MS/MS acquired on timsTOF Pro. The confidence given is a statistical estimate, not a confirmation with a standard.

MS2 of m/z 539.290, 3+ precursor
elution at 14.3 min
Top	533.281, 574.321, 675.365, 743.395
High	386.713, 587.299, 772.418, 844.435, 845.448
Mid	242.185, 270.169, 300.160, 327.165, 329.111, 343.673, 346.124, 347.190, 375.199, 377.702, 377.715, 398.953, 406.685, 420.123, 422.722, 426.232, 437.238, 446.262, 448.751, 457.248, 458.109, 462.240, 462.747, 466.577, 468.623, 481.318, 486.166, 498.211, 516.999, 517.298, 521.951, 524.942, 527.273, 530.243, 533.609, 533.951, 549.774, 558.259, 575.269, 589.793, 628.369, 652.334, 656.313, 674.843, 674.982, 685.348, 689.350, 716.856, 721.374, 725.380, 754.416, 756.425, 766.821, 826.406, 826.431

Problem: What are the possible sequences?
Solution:
- GVIKTEDTPTGAVAEK: 0.99

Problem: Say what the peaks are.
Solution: 675.365 is y7+ | 743.395 is b7+ | 574.321 is y6+ | 533.281 is p-H2O+++ | 772.418 is y8+ | 386.713 is y8++ | 844.435 is b8+ | 826.431 is b8-H2O+ | 725.380 is b7-H2O+ | 327.165 is int PTGA | 446.262 is y4+ | 377.715 is y8-H2O++ | 754.416 is y8-H2O+ | 721.374 is y14-H2O++ | 437.238 is y9++ | 517.298 is y5+ | 426.232 is int PTGAV | 628.369 is b6+ | 422.722 is b8++ | 346.124 is int TED | 347.190 is y3+ | 481.318 is b5-H2O+ | 533.609 is p-NH3+++ | 242.185 is a3+ | 462.240 is b9-H2O++